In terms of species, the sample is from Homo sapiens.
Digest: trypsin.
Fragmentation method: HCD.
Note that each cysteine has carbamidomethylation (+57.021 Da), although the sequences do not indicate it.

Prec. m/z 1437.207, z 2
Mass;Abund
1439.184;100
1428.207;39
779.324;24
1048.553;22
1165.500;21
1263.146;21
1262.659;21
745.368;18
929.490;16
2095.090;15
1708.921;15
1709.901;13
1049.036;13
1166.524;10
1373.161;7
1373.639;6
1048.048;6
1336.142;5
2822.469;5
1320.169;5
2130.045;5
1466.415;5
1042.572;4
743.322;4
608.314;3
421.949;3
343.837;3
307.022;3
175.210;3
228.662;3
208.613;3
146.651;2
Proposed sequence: SFDSNLDGTLDFKEYVIALHMTTAGK
Probability: 90%
Elemental formula: C128H197N31O42S
Calculated mass: 2872.3953 Da
Backbone bonds with an ion: 8 of 25
Protein match: Recoverin (RCVRN, P35243)
Taxon: Homo sapiens
Order not shown by the fragments: S1-F2, S4-D7, G8-D11, F12-V16, A18-L19, M21-K26
Annotation: 1428.207: p-18^2+, 779.324: b7, 1165.500: b11, 1262.659: y23^2+, 745.368: y7, 929.490: y9, 2095.090: y19, 1708.921: y15, 1048.048: y19^2+, 1320.169: y24^2+, 1042.572: y10, 608.314: y6